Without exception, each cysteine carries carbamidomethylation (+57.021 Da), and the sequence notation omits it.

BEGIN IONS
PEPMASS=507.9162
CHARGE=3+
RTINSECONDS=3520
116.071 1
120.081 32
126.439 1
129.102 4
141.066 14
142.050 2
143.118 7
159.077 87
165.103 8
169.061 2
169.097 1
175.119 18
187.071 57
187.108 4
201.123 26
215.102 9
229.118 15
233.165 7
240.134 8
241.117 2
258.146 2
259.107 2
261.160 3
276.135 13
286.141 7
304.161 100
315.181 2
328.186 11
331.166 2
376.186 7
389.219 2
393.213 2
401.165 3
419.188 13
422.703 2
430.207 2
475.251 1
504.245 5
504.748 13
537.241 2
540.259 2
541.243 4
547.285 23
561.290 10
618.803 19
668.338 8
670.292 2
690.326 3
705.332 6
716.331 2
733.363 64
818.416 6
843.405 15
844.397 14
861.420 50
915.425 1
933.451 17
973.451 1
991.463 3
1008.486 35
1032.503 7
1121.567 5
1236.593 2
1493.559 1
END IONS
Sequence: DAVDLFQWKDER [secure]
Chemical formula: C68H100N18O22
Intensity explained: 87%
Backbone bonds with an ion: 10 of 11
Protein: FAD-binding domain-containing protein (SMACR_07304, A0A8S8ZJW4)
Protein's organism: Sordaria macrospora
Marked peaks:
175.119,y1
304.161,y2
419.188,y3
547.285,y4
733.363,y5
861.420,y6
1008.486,y7
504.748,y7^2
1121.567,y8
561.290,y8^2
1236.593,y9
618.803,y9^2
668.338,y10^2
187.071,b2
286.141,b3
401.165,b4
716.331,y5-NH3
843.405,y6-H2O
844.397,y6-NH3
422.703,y6-NH3^2
991.463,y7-NH3
169.061,b2-H2O
159.077,a2
258.146,a3
187.108,internal-VD-CO
201.123,internal-DL-CO
215.102,internal-VD
229.118,internal-DL
233.165,internal-LF-CO
261.160,internal-LF
276.135,internal-FQ
315.181,internal-WK
328.186,internal-VDL
376.186,internal-DLF
389.219,internal-LFQ
430.207,internal-WKD
475.251,internal-VDLF
504.245,internal-DLFQ
120.081,Imm-F

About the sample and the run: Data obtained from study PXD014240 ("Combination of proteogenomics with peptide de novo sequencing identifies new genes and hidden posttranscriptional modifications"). The material is from Sordaria macrospora. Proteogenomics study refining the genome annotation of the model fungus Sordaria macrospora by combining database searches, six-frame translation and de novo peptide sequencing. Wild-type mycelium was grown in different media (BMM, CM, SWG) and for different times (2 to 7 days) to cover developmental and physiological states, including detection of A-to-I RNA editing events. Sample details: strain: R19027 (wild type); genotype: wild type; genome: PRJNA391581; material: mycelium; time: 7 days; medium: BMM liquid medium; method: trypsin digestion, pH 8. Peptides were produced with trypsin as the protease.